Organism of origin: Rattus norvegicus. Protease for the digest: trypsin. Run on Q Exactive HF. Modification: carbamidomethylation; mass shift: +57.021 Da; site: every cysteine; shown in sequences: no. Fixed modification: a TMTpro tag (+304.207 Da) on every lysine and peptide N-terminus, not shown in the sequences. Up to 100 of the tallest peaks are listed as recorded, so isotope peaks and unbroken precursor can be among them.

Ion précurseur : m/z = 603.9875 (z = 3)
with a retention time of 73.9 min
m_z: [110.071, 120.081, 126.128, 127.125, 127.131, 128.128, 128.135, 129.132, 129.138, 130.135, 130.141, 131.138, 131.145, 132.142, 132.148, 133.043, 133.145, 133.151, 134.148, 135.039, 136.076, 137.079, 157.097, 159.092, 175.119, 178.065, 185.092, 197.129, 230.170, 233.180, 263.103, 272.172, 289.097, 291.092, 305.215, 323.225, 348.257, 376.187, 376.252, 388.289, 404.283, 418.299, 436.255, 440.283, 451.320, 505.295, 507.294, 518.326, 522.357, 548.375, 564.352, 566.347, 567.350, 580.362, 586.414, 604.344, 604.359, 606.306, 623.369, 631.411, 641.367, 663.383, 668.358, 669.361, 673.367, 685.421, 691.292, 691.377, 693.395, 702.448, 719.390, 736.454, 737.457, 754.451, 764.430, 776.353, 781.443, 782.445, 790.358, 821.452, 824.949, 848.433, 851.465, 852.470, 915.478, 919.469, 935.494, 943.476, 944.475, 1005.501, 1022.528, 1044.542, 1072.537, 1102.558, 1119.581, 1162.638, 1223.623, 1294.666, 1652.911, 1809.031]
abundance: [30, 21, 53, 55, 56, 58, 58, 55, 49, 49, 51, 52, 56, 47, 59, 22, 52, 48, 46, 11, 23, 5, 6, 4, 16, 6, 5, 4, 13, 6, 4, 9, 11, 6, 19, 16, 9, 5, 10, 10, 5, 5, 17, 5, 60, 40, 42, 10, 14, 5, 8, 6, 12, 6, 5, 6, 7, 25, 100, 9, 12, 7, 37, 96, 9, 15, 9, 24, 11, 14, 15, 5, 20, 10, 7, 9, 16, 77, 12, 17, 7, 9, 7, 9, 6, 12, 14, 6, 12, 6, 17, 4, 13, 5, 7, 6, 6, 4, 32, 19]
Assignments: 126.128 tag reporter, 127.125 tag reporter, 127.131 tag reporter, 128.128 tag reporter, 128.135 tag reporter, 129.132 tag reporter, 129.138 tag reporter, 130.135 tag reporter, 130.141 tag reporter, 131.138 tag reporter, 131.145 tag reporter, 132.142 tag reporter, 132.148 tag reporter, 133.145 tag reporter, 133.151 tag reporter, 134.148 tag reporter, 136.076 immonium Y, 137.079 immonium Y isotope, 175.119 y1, 305.215 tag ion, 436.255 b1, 507.294 b2, 564.352 y4, 663.383 a4, 673.367 b4-H2O, 691.377 b4, 693.395 y5, 764.430 y6, 821.452 y7, 935.494 y8, 1005.501 y9-NH3, 1022.528 y9, 1102.558 y10-NH3, 1119.581 y10
Shortlist: {"MAPSPSNGAELLYR": "99%"}
Elemental formula: C73[13C]7H129N19[15N]2O24S
Precursor error: -0.5 ppm
Bond coverage: 10 of 13
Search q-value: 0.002
Peptide ends: one end was not made by the enzyme
Residues whose order the peaks leave open: P3-S4, L11-Y13